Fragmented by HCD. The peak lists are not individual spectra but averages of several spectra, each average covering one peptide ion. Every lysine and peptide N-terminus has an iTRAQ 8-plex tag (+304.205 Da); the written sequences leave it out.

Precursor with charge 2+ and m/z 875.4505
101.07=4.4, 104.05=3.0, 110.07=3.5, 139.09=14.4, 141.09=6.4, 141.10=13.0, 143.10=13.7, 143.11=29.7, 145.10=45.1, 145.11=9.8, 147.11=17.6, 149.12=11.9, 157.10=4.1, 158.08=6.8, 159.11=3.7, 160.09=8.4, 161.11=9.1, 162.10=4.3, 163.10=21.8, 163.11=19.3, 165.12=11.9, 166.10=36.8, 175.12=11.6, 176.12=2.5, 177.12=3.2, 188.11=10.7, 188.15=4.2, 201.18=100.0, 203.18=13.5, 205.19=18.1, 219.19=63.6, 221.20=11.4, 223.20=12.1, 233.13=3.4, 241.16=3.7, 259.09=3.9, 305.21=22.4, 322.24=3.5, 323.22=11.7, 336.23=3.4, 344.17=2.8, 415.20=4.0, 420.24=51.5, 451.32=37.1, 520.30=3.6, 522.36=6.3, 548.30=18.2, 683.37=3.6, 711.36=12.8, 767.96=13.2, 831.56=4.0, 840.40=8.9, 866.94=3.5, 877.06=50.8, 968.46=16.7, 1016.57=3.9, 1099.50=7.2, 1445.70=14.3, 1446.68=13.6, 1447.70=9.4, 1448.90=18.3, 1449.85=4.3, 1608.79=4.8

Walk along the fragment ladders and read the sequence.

With a charge of 2+, the precursor at m/z 875.4505 amounts to 1748.886 Da as a neutral molecule.

b ions in order from the N-terminus, measured from a proton (1.007):
b1 420.24: +419.23 = D with the terminal +304.21
b2 548.30: +128.06 = Q
b3 711.36: +163.06 = Y
b4 840.40: +129.04 = E
b5 968.46: +128.06 = Q
b6 1099.50: +131.04 = M
Remainder from the last b ion to MH+ minus water: 632.38 = a gap that this step does not resolve

These steps get as far as DQYEQM<gap 632.38>, leaving the gaps open.

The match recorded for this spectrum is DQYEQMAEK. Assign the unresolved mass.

AEK[iTRAQ8plex] weighs 632.380, for the gap of 632.38.
Its calculated mass is 1748.886 Da, and the precursor gives 1748.886.

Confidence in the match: 0.98
Peaks accounted for: 451.32 y(1), 420.24 b(1), 548.30 b(2), 711.36 b(3), 840.40 b(4), 968.46 b(5), 1099.50 b(6), 520.30 a(2), 683.37 a(3), 866.94 p-NH3^2, 101.07 imm Q, 104.05 imm M, 305.21 tag ion